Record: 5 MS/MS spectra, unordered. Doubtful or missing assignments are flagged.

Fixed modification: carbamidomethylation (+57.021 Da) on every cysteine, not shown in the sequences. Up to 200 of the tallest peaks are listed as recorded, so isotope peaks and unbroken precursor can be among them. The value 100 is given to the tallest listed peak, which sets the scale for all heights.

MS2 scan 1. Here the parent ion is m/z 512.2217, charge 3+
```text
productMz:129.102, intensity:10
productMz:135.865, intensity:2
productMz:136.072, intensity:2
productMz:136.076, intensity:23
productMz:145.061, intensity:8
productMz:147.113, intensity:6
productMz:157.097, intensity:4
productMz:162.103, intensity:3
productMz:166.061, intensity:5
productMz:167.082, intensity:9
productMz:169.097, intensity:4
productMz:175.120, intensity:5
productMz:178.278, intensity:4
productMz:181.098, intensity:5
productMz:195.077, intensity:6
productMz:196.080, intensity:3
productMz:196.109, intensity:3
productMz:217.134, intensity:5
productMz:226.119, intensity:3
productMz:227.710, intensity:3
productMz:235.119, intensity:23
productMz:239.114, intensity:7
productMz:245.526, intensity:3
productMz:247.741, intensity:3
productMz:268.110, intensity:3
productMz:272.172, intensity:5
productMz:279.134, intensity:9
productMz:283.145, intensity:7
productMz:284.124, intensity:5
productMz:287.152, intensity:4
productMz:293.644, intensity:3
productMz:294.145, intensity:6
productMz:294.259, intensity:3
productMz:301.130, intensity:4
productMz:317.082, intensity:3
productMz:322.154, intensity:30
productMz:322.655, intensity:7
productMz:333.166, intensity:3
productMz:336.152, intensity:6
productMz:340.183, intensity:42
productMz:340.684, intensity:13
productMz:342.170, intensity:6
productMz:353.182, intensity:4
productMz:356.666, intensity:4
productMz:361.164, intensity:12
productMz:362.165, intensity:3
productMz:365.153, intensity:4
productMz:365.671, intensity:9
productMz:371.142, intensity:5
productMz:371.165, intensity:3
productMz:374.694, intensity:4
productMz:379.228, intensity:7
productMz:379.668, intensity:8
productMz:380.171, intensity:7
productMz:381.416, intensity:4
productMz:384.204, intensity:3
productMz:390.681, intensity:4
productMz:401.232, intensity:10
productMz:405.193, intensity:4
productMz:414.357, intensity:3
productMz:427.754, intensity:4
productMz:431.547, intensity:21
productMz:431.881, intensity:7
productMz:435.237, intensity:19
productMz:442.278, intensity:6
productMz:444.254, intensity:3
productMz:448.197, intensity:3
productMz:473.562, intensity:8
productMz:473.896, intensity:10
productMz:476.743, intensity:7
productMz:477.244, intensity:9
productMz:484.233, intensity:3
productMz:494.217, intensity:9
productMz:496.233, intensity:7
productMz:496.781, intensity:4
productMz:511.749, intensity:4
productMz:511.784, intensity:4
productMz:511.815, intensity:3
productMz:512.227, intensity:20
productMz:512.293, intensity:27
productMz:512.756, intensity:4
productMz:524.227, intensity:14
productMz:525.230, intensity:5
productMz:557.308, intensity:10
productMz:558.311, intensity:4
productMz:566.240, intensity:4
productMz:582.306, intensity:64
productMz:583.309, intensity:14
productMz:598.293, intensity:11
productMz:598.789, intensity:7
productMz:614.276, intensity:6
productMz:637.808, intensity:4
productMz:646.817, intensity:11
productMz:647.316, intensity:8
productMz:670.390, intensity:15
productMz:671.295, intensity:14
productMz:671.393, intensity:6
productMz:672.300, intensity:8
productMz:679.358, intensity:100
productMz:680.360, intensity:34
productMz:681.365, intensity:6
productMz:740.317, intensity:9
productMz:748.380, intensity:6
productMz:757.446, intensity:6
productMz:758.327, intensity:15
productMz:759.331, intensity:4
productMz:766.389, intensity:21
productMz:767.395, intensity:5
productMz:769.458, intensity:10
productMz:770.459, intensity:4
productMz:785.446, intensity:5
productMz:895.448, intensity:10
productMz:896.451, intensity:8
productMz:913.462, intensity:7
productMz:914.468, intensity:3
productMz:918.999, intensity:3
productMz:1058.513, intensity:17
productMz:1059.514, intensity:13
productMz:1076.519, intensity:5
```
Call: GS(+79.97)PHYFSPFRPY
Probability correct: 95%
Also possible: nothing close
Assigned peaks:
| m/z | ion |
|---|---|
| 136.076 | imm. Y |
| 235.119 | internal PH |
| 279.134 | y2 |
| 283.145 | y4-NH3^2 |
| 301.130 | internal HY |
| 336.152 | b6-H3PO4^2 |
| 340.183 | y5^2 |
| 340.684 | y5^2 isotope |
| 361.164 | b4-H3PO4 |
| 362.165 | b4-H3PO4 isotope |
| 374.694 | y6-H2O^2 |
| 379.668 | b7-H3PO4^2 |
| 380.171 | b7-H3PO4^2 isotope |
| 401.232 | internal PFR |
| 405.193 | y9^3 |
| 435.237 | y3 |
| 448.197 | internal HYF |
| 512.227 | prec^3 |
| 524.227 | b5-H3PO4 |
| 525.230 | b5-H3PO4 isotope |
| 582.306 | y4 |
| 583.309 | y4 isotope |
| 598.293 | y9-H2O^2 |
| 598.789 | y9-H2O^2 isotope |
| 646.817 | y10-H2O^2 |
| 647.316 | y10-H2O^2 isotope |
| 671.295 | b6-H3PO4 |
| 672.300 | b6-H3PO4 isotope |
| 679.358 | y5 |
| 680.360 | y5 isotope |
| 681.365 | y5 2nd isotope |
| 748.380 | y6-H2O |
| 758.327 | b7-H3PO4 |
| 759.331 | b7-H3PO4 isotope |
| 766.389 | y6 |
| 767.395 | y6 isotope |
| 895.448 | y7-H2O |
| 896.451 | y7-H2O isotope |
| 913.462 | y7 |
| 914.468 | y7 isotope |
| 1058.513 | y8-H2O |
| 1059.514 | y8-H2O isotope |
| 1076.519 | y8 |

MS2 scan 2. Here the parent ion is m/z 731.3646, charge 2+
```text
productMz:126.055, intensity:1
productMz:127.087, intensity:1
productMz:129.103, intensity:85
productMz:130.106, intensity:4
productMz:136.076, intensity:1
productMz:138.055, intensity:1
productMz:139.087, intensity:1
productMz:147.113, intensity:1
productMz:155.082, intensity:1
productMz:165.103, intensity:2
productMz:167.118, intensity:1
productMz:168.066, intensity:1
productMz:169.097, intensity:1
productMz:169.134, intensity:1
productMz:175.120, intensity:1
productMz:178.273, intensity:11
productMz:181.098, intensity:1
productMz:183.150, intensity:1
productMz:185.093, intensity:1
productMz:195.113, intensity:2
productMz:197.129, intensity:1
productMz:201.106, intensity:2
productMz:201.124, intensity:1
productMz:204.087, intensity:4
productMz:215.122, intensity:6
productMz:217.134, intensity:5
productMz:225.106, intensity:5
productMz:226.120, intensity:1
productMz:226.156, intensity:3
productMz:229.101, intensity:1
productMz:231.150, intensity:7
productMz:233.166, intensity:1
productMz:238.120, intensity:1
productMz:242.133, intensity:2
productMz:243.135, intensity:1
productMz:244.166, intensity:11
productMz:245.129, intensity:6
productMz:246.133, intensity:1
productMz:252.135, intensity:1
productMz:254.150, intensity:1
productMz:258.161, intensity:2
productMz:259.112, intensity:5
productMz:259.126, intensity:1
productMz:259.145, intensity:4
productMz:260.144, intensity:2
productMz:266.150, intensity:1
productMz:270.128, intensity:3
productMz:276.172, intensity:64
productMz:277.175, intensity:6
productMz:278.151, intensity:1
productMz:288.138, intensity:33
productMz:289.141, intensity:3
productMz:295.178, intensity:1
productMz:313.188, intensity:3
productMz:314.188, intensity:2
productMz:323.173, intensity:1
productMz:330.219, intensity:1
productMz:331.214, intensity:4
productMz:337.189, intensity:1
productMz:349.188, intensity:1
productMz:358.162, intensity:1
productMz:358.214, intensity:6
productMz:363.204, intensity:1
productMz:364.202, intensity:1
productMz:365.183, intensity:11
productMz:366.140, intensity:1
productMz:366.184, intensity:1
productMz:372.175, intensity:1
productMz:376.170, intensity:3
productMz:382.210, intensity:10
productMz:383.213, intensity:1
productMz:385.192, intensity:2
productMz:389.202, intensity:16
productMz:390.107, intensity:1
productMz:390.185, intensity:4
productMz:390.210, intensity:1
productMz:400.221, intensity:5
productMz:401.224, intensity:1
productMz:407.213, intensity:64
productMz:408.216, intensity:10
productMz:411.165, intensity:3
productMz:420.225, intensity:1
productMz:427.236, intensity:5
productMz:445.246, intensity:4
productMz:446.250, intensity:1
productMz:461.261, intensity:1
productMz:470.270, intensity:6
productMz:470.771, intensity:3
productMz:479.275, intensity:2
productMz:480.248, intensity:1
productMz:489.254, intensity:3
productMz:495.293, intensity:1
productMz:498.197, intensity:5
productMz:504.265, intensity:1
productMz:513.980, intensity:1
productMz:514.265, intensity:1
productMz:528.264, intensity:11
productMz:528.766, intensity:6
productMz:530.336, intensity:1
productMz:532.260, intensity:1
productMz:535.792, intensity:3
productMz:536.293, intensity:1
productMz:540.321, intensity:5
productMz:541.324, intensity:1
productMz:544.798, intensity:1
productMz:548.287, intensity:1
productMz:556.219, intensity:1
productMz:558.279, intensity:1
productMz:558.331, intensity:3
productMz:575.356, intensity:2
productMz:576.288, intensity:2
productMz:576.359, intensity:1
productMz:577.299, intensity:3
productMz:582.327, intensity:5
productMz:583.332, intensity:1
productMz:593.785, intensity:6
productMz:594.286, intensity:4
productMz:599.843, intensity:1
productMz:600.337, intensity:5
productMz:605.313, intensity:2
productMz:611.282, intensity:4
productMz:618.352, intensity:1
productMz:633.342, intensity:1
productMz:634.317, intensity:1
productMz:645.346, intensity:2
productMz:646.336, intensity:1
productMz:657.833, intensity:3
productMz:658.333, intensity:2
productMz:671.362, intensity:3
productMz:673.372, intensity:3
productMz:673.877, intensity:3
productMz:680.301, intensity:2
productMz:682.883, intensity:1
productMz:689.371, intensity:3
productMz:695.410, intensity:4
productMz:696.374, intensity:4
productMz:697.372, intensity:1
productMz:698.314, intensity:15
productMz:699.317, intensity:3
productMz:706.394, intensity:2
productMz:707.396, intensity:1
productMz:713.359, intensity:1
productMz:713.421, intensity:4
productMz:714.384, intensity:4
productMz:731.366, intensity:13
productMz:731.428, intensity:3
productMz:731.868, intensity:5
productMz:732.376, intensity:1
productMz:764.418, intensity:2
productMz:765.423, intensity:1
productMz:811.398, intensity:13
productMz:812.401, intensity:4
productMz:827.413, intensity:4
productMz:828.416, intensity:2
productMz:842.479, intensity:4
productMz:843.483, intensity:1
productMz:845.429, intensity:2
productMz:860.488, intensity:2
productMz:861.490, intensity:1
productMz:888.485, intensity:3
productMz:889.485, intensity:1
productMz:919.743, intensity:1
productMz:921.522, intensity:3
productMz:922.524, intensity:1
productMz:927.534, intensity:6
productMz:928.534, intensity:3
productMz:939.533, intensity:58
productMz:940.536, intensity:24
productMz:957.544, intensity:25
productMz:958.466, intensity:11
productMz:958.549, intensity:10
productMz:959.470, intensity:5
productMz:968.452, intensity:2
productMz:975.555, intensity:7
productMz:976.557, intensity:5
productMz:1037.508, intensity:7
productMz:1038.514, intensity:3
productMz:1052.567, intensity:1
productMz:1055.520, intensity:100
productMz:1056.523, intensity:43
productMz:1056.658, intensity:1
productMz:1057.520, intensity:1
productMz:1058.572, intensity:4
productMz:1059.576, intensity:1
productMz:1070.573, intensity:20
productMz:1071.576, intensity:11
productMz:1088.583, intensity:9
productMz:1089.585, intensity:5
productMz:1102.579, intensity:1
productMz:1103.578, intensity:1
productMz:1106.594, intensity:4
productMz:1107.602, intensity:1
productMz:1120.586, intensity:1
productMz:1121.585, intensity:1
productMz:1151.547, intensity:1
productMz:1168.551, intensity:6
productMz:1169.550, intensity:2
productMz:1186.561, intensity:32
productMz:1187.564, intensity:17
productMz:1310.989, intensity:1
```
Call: FKMPFLSISS(+79.97)PK
Probability correct: 90%
Also possible: FKMPFLSIS(+79.97)SPK 10%
Assigned peaks, assuming the first:
| m/z | ion |
|---|---|
| 129.103 | y1-H2O |
| 130.106 | y1-H2O isotope |
| 147.113 | y1 |
| 201.106 | internal MP-CO |
| 201.124 | internal LS |
| 217.134 | internal PF-CO |
| 226.156 | y2-H2O |
| 229.101 | internal MP |
| 244.166 | y2 |
| 245.129 | internal PF |
| 246.133 | internal PF isotope |
| 258.161 | b2-H2O |
| 259.145 | b2-NH3 |
| 260.144 | internal KM |
| 276.172 | b2 |
| 277.175 | b2 isotope |
| 313.188 | y3-H3PO4 |
| 358.214 | internal PFL |
| 376.170 | internal MPF |
| 389.202 | b3-H2O |
| 390.185 | b3-NH3 |
| 390.210 | b3-H2O isotope |
| 400.221 | y4-H3PO4 |
| 401.224 | y4-H3PO4 isotope |
| 407.213 | b3 |
| 408.216 | b3 isotope |
| 411.165 | y3 |
| 445.246 | internal PFLS |
| 446.250 | internal PFLS isotope |
| 479.275 | y9-H3PO4^2 |
| 489.254 | internal MPFL |
| 498.197 | y4 |
| 504.265 | b4 |
| 528.264 | y9^2 |
| 528.766 | y9^2 isotope |
| 544.798 | y10-H3PO4^2 |
| 558.331 | internal PFLSI |
| 593.785 | y10^2 |
| 594.286 | y10^2 isotope |
| 600.337 | y6-H3PO4 |
| 611.282 | y5 |
| 657.833 | y11^2 |
| 658.333 | y11^2 isotope |
| 680.301 | y6-H2O |
| 698.314 | y6 |
| 699.317 | y6 isotope |
| 713.421 | y7-H3PO4 |
| 731.366 | prec^2 |
| 731.868 | prec^2 isotope |
| 732.376 | prec^2 2nd isotope |
| 764.418 | b6 |
| 765.423 | b6 isotope |
| 811.398 | y7 |
| 812.401 | y7 isotope |
| 860.488 | y8-H3PO4 |
| 861.490 | y8-H3PO4 isotope |
| 957.544 | y9-H3PO4 |
| 958.466 | y8 |
| 958.549 | y9-H3PO4 isotope |
| 959.470 | y8 isotope |
| 1037.508 | y9-H2O |
| 1038.514 | y9-H2O isotope |
| 1055.520 | y9 |
| 1056.523 | y9 isotope |
| 1057.520 | y9 2nd isotope |
| 1088.583 | y10-H3PO4 |
| 1089.585 | y10-H3PO4 isotope |
| 1120.586 | b10-H3PO4 |
| 1121.585 | b10-H3PO4 isotope |
| 1168.551 | y10-H2O |
| 1169.550 | y10-H2O isotope |
| 1186.561 | y10 |
| 1187.564 | y10 isotope |

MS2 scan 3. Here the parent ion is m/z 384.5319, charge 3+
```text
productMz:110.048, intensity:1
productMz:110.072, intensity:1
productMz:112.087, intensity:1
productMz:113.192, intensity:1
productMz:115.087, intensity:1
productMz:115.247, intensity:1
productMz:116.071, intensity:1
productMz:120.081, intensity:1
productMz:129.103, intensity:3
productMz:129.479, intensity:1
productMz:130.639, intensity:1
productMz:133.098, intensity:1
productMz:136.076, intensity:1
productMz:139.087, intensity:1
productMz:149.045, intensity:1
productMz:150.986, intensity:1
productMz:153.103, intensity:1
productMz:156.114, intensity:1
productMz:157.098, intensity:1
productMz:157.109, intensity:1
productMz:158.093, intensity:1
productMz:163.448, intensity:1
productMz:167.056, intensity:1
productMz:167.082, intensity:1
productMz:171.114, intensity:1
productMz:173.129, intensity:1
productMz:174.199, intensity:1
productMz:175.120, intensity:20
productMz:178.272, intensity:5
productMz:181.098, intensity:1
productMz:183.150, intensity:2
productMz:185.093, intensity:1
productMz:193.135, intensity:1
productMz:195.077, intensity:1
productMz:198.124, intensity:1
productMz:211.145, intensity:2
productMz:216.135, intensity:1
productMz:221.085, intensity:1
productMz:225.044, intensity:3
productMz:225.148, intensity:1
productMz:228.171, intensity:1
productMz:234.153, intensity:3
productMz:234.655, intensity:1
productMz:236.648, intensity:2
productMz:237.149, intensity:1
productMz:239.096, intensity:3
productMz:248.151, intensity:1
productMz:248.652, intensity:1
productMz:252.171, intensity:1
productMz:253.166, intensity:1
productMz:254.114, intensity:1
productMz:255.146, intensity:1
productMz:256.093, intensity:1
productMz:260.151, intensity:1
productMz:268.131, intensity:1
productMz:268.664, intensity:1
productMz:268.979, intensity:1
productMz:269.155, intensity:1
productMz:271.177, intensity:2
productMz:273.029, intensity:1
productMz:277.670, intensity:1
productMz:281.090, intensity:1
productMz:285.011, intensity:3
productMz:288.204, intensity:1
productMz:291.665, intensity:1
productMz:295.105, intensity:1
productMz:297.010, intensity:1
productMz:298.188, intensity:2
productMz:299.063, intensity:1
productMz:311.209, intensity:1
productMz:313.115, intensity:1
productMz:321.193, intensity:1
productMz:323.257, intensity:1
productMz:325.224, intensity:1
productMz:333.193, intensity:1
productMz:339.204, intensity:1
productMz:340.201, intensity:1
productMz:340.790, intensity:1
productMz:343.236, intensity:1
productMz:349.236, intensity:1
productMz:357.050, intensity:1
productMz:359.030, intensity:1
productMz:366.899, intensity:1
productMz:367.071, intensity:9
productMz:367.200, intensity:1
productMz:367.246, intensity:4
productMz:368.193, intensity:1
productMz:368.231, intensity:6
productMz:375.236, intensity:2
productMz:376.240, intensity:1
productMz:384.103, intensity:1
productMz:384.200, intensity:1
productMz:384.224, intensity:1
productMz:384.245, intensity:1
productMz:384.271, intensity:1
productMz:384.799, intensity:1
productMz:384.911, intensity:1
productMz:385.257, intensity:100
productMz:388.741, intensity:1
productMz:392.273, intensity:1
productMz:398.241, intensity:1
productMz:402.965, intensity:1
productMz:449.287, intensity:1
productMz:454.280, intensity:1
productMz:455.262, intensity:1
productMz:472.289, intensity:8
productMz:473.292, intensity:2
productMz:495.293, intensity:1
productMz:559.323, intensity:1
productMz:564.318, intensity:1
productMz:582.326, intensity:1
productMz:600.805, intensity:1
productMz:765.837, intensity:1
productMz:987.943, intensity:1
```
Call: none found

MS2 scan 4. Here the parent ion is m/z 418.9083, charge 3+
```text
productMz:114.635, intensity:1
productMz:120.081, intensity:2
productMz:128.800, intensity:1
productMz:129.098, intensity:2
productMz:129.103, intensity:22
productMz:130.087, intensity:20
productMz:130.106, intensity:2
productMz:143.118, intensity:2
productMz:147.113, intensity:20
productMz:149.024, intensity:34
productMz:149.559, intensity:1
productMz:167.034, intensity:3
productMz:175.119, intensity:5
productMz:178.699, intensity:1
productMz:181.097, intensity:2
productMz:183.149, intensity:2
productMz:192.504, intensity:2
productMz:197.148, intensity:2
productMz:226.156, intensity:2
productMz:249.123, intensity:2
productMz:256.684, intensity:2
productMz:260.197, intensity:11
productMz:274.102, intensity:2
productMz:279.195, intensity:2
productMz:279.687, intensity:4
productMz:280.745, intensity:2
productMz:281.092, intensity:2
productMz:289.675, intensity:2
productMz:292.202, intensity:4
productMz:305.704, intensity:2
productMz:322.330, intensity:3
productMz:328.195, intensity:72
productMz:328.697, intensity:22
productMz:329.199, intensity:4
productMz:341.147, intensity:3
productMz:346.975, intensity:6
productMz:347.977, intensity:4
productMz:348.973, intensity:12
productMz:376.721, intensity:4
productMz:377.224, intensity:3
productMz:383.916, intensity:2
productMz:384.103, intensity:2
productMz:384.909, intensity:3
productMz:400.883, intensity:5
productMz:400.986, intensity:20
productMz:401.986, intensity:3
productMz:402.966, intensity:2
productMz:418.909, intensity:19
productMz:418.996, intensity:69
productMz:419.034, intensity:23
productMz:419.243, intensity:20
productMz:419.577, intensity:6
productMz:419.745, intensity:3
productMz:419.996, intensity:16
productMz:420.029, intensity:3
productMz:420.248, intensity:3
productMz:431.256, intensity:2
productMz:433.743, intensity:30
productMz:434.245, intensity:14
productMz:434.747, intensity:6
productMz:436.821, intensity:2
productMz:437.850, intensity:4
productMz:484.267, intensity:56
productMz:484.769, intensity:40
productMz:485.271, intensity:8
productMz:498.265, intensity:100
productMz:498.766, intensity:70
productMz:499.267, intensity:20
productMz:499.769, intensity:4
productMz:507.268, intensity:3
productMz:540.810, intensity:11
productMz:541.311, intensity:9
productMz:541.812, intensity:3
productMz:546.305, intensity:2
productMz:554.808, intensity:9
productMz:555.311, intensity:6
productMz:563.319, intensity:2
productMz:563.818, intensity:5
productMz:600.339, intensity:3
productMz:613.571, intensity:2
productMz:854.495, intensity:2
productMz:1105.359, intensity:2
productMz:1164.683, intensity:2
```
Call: no reliable match

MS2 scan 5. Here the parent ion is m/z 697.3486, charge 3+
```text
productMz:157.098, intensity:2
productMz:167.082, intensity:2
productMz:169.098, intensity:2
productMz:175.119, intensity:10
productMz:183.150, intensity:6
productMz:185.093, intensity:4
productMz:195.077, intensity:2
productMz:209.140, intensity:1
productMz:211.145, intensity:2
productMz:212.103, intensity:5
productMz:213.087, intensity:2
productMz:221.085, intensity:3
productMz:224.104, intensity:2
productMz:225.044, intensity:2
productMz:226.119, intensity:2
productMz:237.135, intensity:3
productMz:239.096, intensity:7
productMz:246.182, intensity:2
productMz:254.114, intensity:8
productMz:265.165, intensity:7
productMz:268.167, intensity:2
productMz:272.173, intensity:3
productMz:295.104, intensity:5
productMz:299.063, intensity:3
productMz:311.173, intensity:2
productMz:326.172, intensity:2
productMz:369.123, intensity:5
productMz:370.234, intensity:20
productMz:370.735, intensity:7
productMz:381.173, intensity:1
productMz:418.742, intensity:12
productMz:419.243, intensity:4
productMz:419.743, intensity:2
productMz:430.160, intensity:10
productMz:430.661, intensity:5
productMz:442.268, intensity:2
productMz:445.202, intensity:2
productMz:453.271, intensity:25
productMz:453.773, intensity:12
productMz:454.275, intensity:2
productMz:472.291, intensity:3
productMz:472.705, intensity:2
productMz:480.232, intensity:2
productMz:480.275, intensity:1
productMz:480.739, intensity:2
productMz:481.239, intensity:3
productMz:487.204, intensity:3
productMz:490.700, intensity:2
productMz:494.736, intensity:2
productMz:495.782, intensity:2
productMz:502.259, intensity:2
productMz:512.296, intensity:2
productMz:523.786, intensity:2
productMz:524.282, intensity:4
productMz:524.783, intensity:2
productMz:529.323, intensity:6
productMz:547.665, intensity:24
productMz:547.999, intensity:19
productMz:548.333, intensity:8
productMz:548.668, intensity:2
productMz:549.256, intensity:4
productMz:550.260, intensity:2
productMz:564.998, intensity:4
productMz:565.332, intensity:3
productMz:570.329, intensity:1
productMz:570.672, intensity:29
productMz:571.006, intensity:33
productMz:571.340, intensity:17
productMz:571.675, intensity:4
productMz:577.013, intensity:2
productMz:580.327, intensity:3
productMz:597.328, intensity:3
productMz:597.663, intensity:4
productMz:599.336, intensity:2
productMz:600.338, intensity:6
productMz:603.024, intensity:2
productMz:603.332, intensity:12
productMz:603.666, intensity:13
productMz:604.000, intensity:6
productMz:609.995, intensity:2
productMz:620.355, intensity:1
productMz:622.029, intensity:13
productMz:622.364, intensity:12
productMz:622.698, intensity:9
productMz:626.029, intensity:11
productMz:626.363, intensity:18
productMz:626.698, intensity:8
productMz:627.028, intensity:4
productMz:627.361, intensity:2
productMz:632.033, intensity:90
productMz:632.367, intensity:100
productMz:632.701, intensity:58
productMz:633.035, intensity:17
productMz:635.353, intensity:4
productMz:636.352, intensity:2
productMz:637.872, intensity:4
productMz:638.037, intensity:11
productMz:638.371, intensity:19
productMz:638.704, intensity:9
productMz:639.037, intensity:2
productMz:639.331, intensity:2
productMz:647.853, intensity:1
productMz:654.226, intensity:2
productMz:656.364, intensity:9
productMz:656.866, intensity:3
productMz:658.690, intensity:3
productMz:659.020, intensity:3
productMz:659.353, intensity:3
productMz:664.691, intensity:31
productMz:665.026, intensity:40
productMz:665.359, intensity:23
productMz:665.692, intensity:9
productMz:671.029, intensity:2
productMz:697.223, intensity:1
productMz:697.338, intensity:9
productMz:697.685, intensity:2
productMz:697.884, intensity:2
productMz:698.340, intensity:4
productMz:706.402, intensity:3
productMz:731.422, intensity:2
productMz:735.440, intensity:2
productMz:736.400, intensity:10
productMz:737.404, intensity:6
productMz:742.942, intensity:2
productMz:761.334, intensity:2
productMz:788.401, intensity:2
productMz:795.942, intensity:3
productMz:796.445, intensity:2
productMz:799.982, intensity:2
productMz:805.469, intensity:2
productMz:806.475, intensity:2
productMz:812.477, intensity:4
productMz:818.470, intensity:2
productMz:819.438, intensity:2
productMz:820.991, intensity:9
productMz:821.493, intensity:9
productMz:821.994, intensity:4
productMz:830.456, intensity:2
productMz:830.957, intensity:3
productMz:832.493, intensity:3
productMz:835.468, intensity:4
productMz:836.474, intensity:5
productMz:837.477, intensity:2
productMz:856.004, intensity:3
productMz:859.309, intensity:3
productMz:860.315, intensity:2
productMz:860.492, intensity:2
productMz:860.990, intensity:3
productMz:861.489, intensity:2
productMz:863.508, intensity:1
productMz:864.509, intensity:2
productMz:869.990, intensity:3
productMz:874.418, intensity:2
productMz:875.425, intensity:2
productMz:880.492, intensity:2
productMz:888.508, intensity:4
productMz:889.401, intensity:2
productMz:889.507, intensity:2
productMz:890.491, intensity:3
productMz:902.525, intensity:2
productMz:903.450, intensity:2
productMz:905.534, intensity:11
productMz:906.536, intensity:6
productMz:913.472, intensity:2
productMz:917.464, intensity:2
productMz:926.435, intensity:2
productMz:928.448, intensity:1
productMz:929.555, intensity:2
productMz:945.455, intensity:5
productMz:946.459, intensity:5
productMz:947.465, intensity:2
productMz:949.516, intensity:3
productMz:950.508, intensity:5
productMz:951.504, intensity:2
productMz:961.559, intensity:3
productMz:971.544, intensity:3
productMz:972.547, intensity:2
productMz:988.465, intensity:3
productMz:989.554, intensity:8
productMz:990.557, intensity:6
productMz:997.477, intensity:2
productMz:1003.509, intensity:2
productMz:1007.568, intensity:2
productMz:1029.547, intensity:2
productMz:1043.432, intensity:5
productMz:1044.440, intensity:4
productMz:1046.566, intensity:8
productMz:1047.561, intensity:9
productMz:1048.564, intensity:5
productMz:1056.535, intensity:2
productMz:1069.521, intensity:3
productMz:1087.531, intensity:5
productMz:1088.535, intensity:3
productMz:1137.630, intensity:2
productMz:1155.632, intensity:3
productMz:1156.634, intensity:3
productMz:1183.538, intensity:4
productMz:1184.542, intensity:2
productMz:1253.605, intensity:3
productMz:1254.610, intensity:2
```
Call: no peptide assigned

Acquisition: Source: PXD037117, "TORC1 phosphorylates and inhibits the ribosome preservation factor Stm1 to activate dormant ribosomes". Species in the dataset: Saccharomyces cerevisiae and Homo sapiens. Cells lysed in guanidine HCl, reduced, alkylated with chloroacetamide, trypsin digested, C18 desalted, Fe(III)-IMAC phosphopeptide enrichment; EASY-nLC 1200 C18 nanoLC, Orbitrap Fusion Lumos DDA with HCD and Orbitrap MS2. The spectra were recorded on Orbitrap Fusion Lumos.